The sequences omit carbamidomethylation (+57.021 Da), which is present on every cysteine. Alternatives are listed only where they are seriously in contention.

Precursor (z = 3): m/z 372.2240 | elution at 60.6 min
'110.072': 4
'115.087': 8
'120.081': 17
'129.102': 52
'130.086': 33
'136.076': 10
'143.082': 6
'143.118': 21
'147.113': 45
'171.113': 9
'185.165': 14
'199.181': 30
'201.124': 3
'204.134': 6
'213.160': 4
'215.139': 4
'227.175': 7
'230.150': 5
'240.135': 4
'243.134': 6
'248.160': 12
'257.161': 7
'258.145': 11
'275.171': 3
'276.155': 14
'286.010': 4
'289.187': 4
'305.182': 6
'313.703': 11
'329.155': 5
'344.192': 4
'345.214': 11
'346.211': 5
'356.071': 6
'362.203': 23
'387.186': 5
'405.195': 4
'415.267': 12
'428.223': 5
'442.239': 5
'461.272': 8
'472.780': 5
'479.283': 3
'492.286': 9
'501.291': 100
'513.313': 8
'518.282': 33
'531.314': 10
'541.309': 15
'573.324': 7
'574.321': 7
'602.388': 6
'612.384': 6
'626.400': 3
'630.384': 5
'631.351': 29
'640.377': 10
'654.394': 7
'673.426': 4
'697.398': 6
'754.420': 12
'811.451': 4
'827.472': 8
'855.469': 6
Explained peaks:
  147.113 y1 +K
  248.160 y2 +T
  305.182 y3 +G
  362.203 y4 +G
  461.272 y5 +V
  673.426 y7 +VL
  415.267 y8²⁺ +R
  472.780 y9²⁺ +D
  501.291 y10²⁺ +G
  171.113 b2 +IG
  442.239 b4 +DR
  541.309 b5 +V
  654.394 b6 +L
  129.102 y1-H2O
  130.086 y1-NH3
  230.150 y2-H2O
  344.192 y4-H2O
  492.286 y10-H2O²⁺
  143.118 a2
  258.145 a3
  513.313 a5
  626.400 a6
  185.165 int VL-CO
  213.160 int VL
  329.155 int GDR
  428.223 int GDRV
Possible peptides:
- IGDRVLVGGTK - favoured, 65%
- LGDRVLVGGTK - outside chance, 35%
Neutral mass: 1113.650 Da

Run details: Taxonomy: Homo sapiens. Conditions of this sample: method: Q Exactive, LC-MS/MS. Protease used: trypsin. The experiment used HCD for fragmentation.